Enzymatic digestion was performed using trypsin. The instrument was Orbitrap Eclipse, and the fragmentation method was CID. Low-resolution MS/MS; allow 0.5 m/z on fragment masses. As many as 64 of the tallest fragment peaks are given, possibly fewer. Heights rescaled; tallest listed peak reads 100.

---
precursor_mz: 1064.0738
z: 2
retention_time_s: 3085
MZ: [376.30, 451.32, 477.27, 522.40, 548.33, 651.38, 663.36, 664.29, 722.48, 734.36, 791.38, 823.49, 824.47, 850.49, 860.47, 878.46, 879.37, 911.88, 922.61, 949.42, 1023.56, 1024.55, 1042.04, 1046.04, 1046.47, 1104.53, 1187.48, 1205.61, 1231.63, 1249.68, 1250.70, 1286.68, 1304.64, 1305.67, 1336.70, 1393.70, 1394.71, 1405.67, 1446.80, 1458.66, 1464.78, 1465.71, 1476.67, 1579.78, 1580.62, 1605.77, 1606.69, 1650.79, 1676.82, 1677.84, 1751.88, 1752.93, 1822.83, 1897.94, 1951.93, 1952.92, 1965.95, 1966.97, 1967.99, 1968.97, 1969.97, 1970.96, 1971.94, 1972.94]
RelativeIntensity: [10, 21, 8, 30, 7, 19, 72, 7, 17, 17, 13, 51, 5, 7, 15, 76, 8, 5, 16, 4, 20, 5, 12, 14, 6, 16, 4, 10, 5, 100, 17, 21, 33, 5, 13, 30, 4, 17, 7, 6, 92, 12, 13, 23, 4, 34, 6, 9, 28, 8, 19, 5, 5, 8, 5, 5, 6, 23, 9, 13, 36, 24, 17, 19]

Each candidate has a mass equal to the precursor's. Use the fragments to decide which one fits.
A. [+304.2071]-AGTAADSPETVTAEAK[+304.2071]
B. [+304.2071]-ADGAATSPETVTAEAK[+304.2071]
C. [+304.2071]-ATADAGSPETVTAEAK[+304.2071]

C ([+304.2071]-ATADAGSPETVTAEAK[+304.2071]). Per candidate, the matched b and y ions number 20 for A, 22 for B and 28 for C.

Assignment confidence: 99%
Fragment matches:
  376.30 b1
  451.32 y1
  477.27 b2
  522.40 y2
  548.33 b3
  651.38 y3
  663.36 b4
  664.29 b4 isotope
  722.48 y4
  734.36 b5
  791.38 b6
  823.49 y5
  824.47 y5 isotope
  850.49 a7
  860.47 b7-H2O
  878.46 b7
  879.37 b7 isotope
  922.61 y6
  1023.56 y7
  1024.55 y7 isotope
  1104.53 b9
  1187.48 b10-H2O
  1205.61 b10
  1231.63 y9-H2O
  1249.68 y9
  1250.70 y9 isotope
  1286.68 b11-H2O
  1304.64 b11
  1305.67 b11 isotope
  1336.70 y10
  1393.70 y11
  1394.71 y11 isotope
  1405.67 b12
  1446.80 y12-H2O
  1458.66 b13-H2O
  1464.78 y12
  1465.71 y12 isotope
  1476.67 b13
  1579.78 y13
  1580.62 y13 isotope
  1605.77 b14
  1606.69 b14 isotope
  1650.79 y14
  1676.82 b15
  1677.84 b15 isotope
  1751.88 y15
  1752.93 y15 isotope